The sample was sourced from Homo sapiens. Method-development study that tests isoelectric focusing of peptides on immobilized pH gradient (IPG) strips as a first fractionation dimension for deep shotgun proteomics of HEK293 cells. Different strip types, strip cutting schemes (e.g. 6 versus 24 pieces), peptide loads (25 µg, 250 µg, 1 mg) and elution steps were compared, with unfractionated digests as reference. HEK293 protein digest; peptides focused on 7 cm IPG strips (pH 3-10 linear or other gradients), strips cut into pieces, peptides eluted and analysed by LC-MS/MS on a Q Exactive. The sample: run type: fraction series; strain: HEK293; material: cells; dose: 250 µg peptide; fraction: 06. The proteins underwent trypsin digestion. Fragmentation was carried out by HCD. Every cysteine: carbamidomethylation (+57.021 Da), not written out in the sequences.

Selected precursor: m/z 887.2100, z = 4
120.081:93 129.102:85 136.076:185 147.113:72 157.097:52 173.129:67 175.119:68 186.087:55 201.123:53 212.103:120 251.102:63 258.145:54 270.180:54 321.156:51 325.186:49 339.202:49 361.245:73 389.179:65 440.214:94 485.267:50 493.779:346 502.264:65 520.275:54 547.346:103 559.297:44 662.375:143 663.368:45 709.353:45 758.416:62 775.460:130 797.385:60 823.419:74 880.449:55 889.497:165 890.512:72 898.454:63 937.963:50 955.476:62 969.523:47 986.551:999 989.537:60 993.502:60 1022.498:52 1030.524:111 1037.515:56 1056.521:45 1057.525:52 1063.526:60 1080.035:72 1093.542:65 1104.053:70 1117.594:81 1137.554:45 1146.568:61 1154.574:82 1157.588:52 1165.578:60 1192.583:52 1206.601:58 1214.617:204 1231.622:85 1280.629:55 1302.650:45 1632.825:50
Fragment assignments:
129.102: a2
136.076: imm(Y)
147.113: y1
157.097: b2
173.129: LS-CO internal
186.087: QG internal
201.123: LS internal
212.103: PN internal
251.102: SY internal
258.145: GLS internal
270.180: b3
325.186: PNL internal
339.202: b4-H2O
361.245: y3
440.214: YIY internal
485.267: y9-NH3 2+
493.779: y9 2+
502.264: b5-H2O
520.275: b5
547.346: y5
559.297: y10 2+
662.375: y6
758.416: y7-NH3
775.460: y7
889.497: y8
969.523: y9-NH3
986.551: y9
993.502: b17 2+
1056.521: b19-H2O 2+
1063.526: y28 3+
1093.542: b10-NH3
1117.594: y10
1157.588: b21 2+
1214.617: b22 2+
1231.622: y11
1302.650: y12
Rank 1: VGLSYIYNTVQQHKPEQGSLANMPNLDSVTLK selected as M+1, fairly confident
Elemental formula: C156H250N42O50S
Theoretical neutral mass: 3543.8032 Da
Intensity explained: 70%
Bonds covered: 15 of 31
Source protein: Conserved oligomeric Golgi complex subunit 6 (COG6, Q9Y2V7)
Organism: Homo sapiens
Measured neutral mass: 3544.811 Da (M+1 peak)
Order not shown by the fragments: V1-G2, I6-Q17, G18-L20, S28-V29, T30-L31